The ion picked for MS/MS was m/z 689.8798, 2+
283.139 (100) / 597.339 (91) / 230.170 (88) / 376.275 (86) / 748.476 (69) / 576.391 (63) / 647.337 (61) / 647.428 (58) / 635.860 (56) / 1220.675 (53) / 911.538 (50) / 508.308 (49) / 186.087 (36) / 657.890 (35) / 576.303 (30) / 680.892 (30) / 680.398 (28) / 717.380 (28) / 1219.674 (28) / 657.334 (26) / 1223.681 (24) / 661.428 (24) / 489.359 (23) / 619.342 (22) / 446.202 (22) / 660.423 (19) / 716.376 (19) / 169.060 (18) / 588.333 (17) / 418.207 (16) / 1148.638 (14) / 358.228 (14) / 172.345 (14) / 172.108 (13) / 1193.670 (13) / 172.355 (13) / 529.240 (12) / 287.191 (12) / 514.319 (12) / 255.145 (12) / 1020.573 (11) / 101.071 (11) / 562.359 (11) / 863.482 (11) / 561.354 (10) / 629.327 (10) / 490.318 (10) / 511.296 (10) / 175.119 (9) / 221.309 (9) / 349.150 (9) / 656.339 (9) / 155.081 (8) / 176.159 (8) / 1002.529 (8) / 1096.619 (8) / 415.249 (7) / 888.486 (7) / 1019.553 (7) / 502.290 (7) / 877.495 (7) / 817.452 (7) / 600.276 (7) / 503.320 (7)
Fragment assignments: {"y1": 376.275, "y2": 489.359, "y3": 576.391, "y4": 647.428, "y5": 748.476, "y6": 911.538, "y8": 1096.619, "y9": 1193.670, "y9++": 597.339, "b2": 186.087, "b3": 283.139, "y7-H2O++": 511.296, "y9-H2O++": 588.333, "b2-NH3": 169.060, "a3": 255.145, "int. PG": 155.081, "int. GQY": 349.150, "int. PGQY": 446.202, "imm Q": 101.071, "cleaved tag": 230.170}
Matches:
- GQPGQYTASIK[TMT6plex] (confidence 0.99)
Calculated monoisotopic mass: 1377.7455 Da | Error: -0.3 ppm | Backbone bonds with an ion: 8 of 10 | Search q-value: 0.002

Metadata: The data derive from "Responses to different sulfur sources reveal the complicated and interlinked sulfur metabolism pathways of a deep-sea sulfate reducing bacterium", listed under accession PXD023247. The biological source of the sample is Oceanidesulfovibrio marinus. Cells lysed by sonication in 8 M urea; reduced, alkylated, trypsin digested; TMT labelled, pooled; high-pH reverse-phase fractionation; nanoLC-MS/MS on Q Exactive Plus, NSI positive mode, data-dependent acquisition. Recorded for this sample: run type: fraction series; strain: CS1; material: cells. Proteins were cut into peptides with trypsin. Fragment spectra were generated by HCD and measured on Q Exactive Plus.